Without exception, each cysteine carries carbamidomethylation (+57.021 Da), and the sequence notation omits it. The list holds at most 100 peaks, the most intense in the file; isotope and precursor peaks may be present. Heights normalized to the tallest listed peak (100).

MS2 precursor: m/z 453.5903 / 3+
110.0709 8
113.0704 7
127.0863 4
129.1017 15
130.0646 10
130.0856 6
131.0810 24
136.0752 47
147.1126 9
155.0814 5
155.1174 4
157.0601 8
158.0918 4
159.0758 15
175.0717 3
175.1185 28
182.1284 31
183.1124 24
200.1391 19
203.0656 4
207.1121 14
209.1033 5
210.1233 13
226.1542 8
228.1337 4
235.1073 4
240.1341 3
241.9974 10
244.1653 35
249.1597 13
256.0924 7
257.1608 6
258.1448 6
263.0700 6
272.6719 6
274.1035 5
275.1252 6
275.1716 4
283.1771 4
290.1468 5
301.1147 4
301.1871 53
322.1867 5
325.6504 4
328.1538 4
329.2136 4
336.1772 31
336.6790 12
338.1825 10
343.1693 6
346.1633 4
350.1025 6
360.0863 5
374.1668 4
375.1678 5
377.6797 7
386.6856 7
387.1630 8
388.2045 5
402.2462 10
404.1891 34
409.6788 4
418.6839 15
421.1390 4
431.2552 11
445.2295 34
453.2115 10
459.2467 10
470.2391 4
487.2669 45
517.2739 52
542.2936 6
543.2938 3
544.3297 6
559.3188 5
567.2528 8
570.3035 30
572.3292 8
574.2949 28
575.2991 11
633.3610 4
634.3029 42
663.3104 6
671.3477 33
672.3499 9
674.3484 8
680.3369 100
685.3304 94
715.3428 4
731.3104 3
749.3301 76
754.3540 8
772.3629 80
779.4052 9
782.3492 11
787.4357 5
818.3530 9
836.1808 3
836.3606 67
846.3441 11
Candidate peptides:
1. LAHHLIDQGVQK (confidence 90%)
Mods: none
Precursor error: +1.8 ppm
Intensity explained: 7%
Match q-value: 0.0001
From protein: Medium/long-chain-fatty-acid--CoA/3-oxocholest-4-en-26-oate--CoA ligase (fadD19, P9WQ51)
Protein's organism: Mycobacterium tuberculosis
Precursor neutral mass: 1357.749 Da
Annotation: 147.11 y1, 275.17 y2, 431.26 y4, 559.32 y5, 674.35 y6, 787.44 y7, 322.19 b3, 459.25 b4, 572.33 b5, 129.10 y1-H2O, 130.09 y1-NH3, 257.16 y2-H2O, 258.14 y2-NH3, 542.29 y5-NH3, 110.07 immonium H, 543.29 y5-NH3 M+1
Further peaks fit a co-eluting peptide: ASDM[Oxidation]WGPK, charge 2, m/z 454.20; its peaks: 159.08 b2, 244.17 y2, 274.10 b3, 301.19 y3, 421.14 b4, 487.27 y4, 634.30 y5, 749.33 y6, 836.36 y7

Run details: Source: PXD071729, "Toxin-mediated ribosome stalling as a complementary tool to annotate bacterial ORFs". Taxonomy: Mycobacterium tuberculosis H37Rv. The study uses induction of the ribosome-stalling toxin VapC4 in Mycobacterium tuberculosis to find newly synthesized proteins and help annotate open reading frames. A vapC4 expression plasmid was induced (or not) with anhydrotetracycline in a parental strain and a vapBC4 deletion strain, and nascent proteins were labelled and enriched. The peptides come from proteins digested with trypsin. For these measurements the instrument was Orbitrap Eclipse.